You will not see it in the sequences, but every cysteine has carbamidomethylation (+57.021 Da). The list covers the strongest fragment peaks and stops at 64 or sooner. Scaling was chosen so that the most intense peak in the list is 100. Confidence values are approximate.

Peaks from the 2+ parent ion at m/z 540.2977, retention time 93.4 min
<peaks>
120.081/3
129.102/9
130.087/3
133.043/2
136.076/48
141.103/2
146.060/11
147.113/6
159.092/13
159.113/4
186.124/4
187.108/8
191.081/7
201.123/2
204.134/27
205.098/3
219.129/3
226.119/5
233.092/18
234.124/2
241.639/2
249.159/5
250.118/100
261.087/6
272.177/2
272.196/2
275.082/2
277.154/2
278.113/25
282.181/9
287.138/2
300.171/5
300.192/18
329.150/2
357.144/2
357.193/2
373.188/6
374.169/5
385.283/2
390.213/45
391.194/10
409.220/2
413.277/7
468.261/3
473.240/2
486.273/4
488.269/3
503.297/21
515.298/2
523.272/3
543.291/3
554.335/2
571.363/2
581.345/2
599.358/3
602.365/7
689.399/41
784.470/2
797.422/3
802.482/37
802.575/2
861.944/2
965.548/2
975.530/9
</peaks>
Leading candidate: NYLSVLWGK
Confidence in the match: almost certain
Modified residues: none | Mass error: -0.3 ppm | Explained intensity: 80% | Order not shown by the fragments: none
Fragment assignments: 250.118 a2, 136.076 immonium Y, 390.213 y3, 689.399 y6, 802.482 y7, 204.134 y2, 278.113 b2, 503.297 y4, 300.192 internal LSV, 159.092 immonium W, 391.194 b3, 282.181 internal LSV-18, 129.102 y1-18, 187.108 y2-17, 413.277 internal LSVL, 602.365 y5, 373.188 b3-18, 147.113 y1, 261.087 b2-17, 249.159 internal YL-28, 300.171 internal LW, 374.169 b3-17, 486.273 y4-17, 186.124 y2-18, 130.087 y1-17, 277.154 internal YL, 272.177 internal LW-28, 965.548 y8, 357.193 internal LWG, 784.470 y7-18, 201.123 internal LS

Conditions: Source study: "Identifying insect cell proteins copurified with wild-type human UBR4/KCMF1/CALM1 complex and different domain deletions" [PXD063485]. Material from Trichoplusia ni was analysed. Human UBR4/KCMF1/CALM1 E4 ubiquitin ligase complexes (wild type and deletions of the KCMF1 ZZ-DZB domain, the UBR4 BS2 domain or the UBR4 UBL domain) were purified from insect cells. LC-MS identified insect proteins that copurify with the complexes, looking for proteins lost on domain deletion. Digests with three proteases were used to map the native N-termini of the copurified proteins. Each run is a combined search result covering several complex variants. Recorded for this sample: strain: High Five cells; material: purified recombinant human UBR4/KCMF1/CALM1 complex with copurified insect proteins; extract: HisTrap affinity and size-exclusion purification. Protein digestion was performed with trypsin. Spectra from Orbitrap Exploris 480, fragmentation method HCD.